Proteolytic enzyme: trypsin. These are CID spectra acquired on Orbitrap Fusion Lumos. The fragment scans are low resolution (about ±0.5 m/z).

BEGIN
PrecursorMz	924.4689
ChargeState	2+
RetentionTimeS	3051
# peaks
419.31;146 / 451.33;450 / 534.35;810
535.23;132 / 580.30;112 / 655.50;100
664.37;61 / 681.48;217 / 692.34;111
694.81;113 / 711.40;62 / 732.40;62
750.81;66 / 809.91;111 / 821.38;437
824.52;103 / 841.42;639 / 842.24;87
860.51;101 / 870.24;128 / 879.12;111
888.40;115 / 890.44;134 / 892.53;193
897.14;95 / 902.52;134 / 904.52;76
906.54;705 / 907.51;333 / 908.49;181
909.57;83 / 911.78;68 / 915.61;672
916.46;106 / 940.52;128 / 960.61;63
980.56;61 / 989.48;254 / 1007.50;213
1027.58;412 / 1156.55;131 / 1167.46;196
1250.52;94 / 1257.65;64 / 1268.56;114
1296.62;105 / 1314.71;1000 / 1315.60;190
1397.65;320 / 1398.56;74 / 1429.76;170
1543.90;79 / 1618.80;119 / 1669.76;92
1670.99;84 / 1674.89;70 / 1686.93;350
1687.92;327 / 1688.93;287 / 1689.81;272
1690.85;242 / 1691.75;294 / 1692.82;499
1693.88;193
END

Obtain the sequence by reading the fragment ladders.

With m/z 924.4689 and charge 2+, the precursor has a neutral mass of 1846.923 Da.

y series read C-terminus first; origin at water plus a proton (19.018):
y1 451.33: +432.31 = K(+304.21)
y2 580.30: +128.97 = E
y3 681.48: +101.18 = T
y4 841.42: +159.94 = C(+57.02)
y5 940.52: +99.10 = V
y6 1027.58: +87.06 = S
y7 1156.55: +128.97 = E
y8 1257.65: +101.10 = T
y9 1314.71: +57.06 = G
y10 1429.76: +115.05 = D
Remainder from the last y ion to MH+: 418.17 = N with the terminal +304.21

b ladder, read from the N-terminal end, beginning with a proton (1.007):
b1 419.31: +418.30 = N with the terminal +304.21
b2 534.35: +115.04 = D
b4 692.34: +157.99 = possibly A + S, or G + T
b5 821.38: +129.04 = E
b6 908.49: +87.11 = S
b7 1007.50: +99.01 = V
b8 1167.46: +159.96 = C(+57.02)
b9 1268.56: +101.10 = T
b10 1397.65: +129.09 = E
From the last b ion to the whole peptide (MH+, less water): 432.27 = K(+304.21)

Matched peptide: [TMTpro]-NDGTESVC[Carbamidomethyl]TEK[TMTpro]. Calculated mass: 1846.923 Da.

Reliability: secure, 99%
Peak labels: y1 = 451.33 | y2 = 580.30 | y3 = 681.48 | y4 = 841.42 | y5 = 940.52 | y6 = 1027.58 | y7 = 1156.55 | y8 = 1257.65 | y9 = 1314.71 | y10 = 1429.76 | b1 = 419.31 | b2 = 534.35 | b4 = 692.34 | b5 = 821.38 | b6 = 908.49 | b7 = 1007.50 | b8 = 1167.46 | b9 = 1268.56 | b10 = 1397.65 | y4-17 = 824.52 | y9-18 = 1296.62 | b6-18 = 890.44 | b7-18 = 989.48 | b9-18 = 1250.52 | p-18^2 = 915.61 | b2+i = 535.23 | y4+i = 842.24 | b6+i = 909.57 | y9+i = 1315.60 | b10+i = 1398.56